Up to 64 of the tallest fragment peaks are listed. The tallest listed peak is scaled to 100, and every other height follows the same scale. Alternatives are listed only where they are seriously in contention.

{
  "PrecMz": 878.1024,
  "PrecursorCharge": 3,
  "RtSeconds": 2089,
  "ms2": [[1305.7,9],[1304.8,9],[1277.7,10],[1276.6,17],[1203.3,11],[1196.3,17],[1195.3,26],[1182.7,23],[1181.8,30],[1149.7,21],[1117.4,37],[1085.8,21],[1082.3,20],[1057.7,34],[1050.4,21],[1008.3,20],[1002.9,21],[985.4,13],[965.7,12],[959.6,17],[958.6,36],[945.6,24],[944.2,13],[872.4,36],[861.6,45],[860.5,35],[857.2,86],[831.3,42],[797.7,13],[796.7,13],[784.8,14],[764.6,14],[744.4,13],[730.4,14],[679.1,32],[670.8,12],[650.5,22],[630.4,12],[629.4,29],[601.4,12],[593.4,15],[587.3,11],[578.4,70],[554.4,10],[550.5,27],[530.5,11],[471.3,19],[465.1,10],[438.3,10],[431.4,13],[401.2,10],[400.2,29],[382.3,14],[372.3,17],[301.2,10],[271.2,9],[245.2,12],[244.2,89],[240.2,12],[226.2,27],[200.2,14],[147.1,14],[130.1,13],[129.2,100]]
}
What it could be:
1) AAKEAM(+15.99)EDGEIDGNKVTLDWAKPK (99%)
Modifications: oxidation on M6
Chemical formula: C113H182N30O40S
Mass error: +0.1 ppm
Share of listed intensity explained: 54%
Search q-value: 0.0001
Residues the ladder does not order: A1-K3, E7-G9, E10-D12, T17-L18, W20-A21
Annotation:
y1-H2O	129.2
y1	147.1
y2-H2O	226.2
y2	244.2
b3	271.2
y3	372.3
b4-H2O	382.3
b4	400.2
b4 iso1	401.2
b5	471.3
y10++	593.4
y5	629.4
y5 iso1	630.4
y11++	650.5
y12++	679.1
y6	744.4
y15++	857.2
precursor-H2O+++	872.4
y8	958.6
y8 iso1	959.6
y18++	1008.3
y9	1057.7
y20++	1117.4
y21++	1181.8
b22++	1195.3
b12	1276.6
b12 iso1	1277.7

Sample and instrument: Species: Homo sapiens. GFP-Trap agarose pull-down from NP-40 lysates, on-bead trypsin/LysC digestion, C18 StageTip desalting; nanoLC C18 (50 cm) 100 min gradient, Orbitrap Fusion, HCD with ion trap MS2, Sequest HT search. The sample: strain: HEK293T; material: cells; extract: GFP-Trap immunoprecipitate, on-bead tryptic digest. The proteins had been digested by trypsin. Spectra from Orbitrap Fusion, fragmentation method HCD. Expect fragment mass errors of up to 0.5 m/z.